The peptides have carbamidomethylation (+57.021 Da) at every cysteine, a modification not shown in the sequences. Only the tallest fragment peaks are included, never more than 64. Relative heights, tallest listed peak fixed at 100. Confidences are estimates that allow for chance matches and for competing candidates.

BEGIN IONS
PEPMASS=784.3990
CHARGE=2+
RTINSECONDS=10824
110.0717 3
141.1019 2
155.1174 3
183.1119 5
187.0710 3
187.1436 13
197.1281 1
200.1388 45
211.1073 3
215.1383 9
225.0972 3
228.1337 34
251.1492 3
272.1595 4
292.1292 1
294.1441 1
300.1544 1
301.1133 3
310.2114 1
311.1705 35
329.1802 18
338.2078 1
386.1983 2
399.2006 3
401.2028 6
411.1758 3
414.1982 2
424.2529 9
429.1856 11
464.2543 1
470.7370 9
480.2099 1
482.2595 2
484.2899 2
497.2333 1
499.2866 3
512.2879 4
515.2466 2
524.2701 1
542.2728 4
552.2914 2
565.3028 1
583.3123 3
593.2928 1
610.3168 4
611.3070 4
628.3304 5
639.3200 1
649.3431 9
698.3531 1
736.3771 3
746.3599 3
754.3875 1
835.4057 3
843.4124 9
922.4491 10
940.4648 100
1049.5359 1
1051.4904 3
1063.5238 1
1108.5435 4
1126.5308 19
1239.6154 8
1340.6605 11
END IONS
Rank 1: NITLGEPPGFLHSW
P(correct): 99%
Other contenders: -
Monoisotopic mass: 1566.7831 Da | Bonds covered: 10 of 13 | Neutral mass: 1566.783 Da
Annotated peaks: Imm-H at 110.0717, int. GE at 187.0710, int. IT-28 at 187.1436, int. IT-18 at 197.1281, a2 at 200.1388, b2-17 at 211.1073, int. IT at 215.1383, int. HS at 225.0972, b2 at 228.1337, int. LH at 251.1492, int. TLG at 272.1595, y2 at 292.1292, int. LGE at 300.1544, b3-18 at 311.1705, b3 at 329.1802, int. PPGF at 399.2006, int. TLGE at 401.2028, y3-18 at 411.1758, b4-18 at 424.2529, y3 at 429.1856, y8^2 at 470.7370, b5-17 at 482.2595, b5 at 499.2866, int. PPGFL at 512.2879, y4 at 542.2728, int. PGFLH at 552.2914, b6-18 at 610.3168, b6-17 at 611.3070, b6 at 628.3304, int. PGFLHS at 639.3200, int. PPGFLH at 649.3431, y6 at 746.3599, y7 at 843.4124, y8-18 at 922.4491, y8 at 940.4648, y9-18 at 1051.4904, y10 at 1126.5308, y11 at 1239.6154, y12 at 1340.6605

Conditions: organism=Homo sapiens. Experimental condition: strain: K562; treatment: none (nuclear proteome); extract: nuclear extract, FASP digest; method: label-free, SAX fractionation; fraction: SAX pH 5. MS/MS fragmentation: HCD.